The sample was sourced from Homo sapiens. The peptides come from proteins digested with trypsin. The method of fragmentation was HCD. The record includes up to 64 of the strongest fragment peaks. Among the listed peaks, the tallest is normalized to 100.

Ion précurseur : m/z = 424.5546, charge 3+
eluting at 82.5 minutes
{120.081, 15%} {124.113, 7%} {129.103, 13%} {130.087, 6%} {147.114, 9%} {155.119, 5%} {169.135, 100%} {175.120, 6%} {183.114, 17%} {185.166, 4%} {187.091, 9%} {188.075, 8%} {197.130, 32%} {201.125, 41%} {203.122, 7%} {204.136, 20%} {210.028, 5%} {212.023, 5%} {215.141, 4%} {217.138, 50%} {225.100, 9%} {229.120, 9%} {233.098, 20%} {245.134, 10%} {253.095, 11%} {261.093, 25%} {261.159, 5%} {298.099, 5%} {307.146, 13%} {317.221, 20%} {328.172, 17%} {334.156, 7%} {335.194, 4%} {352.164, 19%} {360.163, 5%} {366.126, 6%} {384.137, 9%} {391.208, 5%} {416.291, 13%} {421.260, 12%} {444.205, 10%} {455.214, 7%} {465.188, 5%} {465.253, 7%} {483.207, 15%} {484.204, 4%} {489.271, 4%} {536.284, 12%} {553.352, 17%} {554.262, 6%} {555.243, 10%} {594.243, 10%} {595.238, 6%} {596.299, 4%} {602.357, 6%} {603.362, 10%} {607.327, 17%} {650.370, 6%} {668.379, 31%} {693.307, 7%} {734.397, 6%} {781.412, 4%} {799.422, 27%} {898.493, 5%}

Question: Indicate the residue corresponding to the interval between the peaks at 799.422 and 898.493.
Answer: Observed difference: 99.071. Matching residue: valine (V). Residue mass: 99.068.

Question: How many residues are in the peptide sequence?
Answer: It has 11 residues.

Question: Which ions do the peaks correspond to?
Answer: [(129.103, "y1-H2O"), (130.087, "y1-NH3"), (147.114, "y1"), (204.136, "y2"), (217.138, "a2"), (245.134, "b2"), (317.221, "y3"), (352.164, "int. N[+0.9840]HV"), (360.163, "int. MEV"), (384.137, "int. MN[+0.9840]H"), (416.291, "y4"), (465.253, "int. N[+0.9840]HVL"), (483.207, "int. VMN[+0.9840]H"), (553.352, "y5"), (668.379, "y6"), (799.422, "y7"), (898.493, "y8")]

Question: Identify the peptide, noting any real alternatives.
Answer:
1) LMEVMN[+0.9840]HVLGK - secure, 99%

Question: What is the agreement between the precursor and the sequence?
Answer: The calculated m/z is 424.5544, so the error is +0.5 ppm.